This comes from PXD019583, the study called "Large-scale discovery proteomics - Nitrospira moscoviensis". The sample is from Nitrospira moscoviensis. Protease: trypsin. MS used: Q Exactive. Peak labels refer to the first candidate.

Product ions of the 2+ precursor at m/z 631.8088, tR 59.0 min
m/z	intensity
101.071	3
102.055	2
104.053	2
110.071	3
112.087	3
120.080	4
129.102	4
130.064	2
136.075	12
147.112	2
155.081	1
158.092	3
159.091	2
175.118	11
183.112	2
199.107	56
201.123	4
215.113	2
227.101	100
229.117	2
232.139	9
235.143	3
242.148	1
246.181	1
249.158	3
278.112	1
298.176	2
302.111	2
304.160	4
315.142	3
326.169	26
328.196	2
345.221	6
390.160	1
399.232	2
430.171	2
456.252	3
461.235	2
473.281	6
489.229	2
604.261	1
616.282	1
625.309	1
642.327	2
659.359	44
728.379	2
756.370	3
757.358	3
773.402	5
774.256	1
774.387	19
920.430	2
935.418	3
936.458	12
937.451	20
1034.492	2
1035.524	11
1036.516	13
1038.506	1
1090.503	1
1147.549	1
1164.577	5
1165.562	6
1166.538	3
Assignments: 175.118 is y1; 232.139 is y2; 345.221 is y3; 473.281 is y4; 659.359 is y5; 774.387 is y6; 937.451 is y7; 1036.516 is y8; 1165.562 is y9; 227.101 is b2; 326.169 is b3; 489.229 is b4; 604.261 is b5; 158.092 is y1-NH3; 215.113 is y2-NH3; 328.196 is y3-NH3; 456.252 is y4-NH3; 642.327 is y5-NH3; 757.358 is y6-NH3; 920.430 is y7-NH3; 1147.549 is y9-H2O; 199.107 is a2; 298.176 is a3; 461.235 is a4; 201.123 is internal EV-CO; 229.117 is internal EV; 242.148 is internal QL; 302.111 is internal N[Deamidated]W; 315.142 is internal WQ; 430.171 is internal N[Deamidated]WQ; 101.071 is immonium Q; 102.055 is immonium E; 112.087 is immonium R-NH3; 136.075 is immonium Y; 159.091 is immonium W
Best match: PEVYN[Deamidated]WQLGR (prob. 99%)
Modified residues: deamidation on N5
Chemical formula: C58H83N15O17
Share of listed intensity explained: 81%
Cleavages seen: 9 of 9
Observed mass: 1261.603 Da
Residues whose order the peaks leave open: none